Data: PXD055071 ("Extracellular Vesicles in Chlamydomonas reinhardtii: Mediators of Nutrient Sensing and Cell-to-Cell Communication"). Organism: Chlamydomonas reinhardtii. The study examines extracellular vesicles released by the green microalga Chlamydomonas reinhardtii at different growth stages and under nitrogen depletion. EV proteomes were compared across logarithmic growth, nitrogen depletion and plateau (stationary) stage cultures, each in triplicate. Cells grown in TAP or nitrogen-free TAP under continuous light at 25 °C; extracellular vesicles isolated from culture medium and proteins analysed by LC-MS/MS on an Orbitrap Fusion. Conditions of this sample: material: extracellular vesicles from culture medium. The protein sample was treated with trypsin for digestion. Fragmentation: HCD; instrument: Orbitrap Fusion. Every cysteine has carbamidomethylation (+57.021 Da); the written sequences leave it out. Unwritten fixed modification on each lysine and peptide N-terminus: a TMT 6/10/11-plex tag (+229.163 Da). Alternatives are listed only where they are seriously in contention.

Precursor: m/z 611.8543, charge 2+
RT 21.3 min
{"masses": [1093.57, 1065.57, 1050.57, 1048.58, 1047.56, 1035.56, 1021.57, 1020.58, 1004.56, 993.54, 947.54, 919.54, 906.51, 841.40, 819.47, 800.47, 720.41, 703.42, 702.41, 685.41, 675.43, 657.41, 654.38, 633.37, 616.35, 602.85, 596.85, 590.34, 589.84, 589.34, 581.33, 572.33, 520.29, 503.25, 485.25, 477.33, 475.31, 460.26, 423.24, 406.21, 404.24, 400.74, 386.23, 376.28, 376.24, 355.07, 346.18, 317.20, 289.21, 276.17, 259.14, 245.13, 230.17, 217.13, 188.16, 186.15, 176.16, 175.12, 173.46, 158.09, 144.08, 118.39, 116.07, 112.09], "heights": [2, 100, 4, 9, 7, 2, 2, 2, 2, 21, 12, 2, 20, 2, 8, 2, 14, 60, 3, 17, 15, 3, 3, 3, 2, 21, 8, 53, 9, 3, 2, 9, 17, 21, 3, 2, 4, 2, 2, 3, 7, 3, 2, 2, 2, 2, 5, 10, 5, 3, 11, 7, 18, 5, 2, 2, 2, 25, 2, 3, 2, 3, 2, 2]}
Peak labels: y1 +R at 175.12, y2 +T at 276.17, y3 +F at 423.24, y4 +P at 520.29, y5 +I at 633.37, y6 +S at 720.41, y7 +V at 819.47, y8 +S at 906.51, b1 +S at 317.20, b2 +S at 404.24, b4 +VS at 590.34, b5 +I at 703.42, b6 +P at 800.47, b7 +F at 947.54, y1-NH3 at 158.09, y2-NH3 at 259.14, y3-NH3 at 406.21, y5-NH3 at 616.35, b2-H2O at 386.23, b4-H2O at 572.33, b5-H2O at 685.41, a1 at 289.21, a2 at 376.24, a3 at 475.31, a5 at 675.43, a7 at 919.54, precursor-H2O++ at 602.85, internal-PF-CO at 217.13, internal-PF at 245.13, internal-PFT at 346.18, imm R-NH3 at 112.09, intact tag at 230.17
Proposed peptide: SSVSIPFTR
Conf.: secure, 99%
Modifications: only the fixed ones | Share of listed intensity explained: 61% | Cleavages seen: 8 of 8 | Neutral mass: 1221.694 Da